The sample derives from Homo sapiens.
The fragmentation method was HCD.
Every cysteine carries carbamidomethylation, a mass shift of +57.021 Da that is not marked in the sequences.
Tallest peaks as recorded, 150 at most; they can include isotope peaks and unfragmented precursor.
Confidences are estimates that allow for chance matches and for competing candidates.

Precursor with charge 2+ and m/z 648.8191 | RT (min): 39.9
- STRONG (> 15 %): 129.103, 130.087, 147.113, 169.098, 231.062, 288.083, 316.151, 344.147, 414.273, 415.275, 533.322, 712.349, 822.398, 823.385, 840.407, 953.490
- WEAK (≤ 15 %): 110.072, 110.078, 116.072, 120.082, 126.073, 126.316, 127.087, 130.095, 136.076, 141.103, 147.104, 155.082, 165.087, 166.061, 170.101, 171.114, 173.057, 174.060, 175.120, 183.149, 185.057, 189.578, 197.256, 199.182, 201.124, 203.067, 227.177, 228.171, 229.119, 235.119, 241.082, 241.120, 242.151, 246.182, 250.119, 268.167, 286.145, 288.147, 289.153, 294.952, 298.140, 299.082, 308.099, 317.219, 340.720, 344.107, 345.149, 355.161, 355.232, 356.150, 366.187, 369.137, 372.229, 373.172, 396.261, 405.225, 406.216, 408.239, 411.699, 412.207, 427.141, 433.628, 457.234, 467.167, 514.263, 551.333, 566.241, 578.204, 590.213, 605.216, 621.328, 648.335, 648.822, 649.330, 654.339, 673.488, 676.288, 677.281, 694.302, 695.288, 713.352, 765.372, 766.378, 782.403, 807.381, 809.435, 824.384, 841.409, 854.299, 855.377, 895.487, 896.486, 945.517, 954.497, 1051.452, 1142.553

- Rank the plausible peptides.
  DDLLQ(deam)CHPAVK
P(correct): 99%

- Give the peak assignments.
  y1 (147.113), y2 (246.182), y3 (317.219), y4 (414.273), y5 (551.333), y7 (840.407), y8 (953.490), b2 (231.062), b3 (344.147), b4 (457.234), b9 (1051.452), y1-18 (129.103), y1-17 (130.087), y2-18 (228.171), y4-18 (396.261), y7-17 (823.385), a2 (203.067), a3 (316.151), p^2 (648.822), int PA-28 (141.103), int PA (169.098), int AV (171.114), int LL-28 (199.182), int DL-28 (201.124), int LL (227.177), int DL (229.119), int HP (235.119), int PAV (268.167), int HPAV (405.225), int Q(deam)CH (427.141), imm(H) (110.072), int PA iso1 (170.101), b3 iso1 (345.149), y4 iso1 (415.275), p^2 iso1 (649.330), y7-17 iso1 (824.384), y7 iso1 (841.409), y8 iso1 (954.497)

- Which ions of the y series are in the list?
  y1, y2, y3, y4, y5, y7 and y8.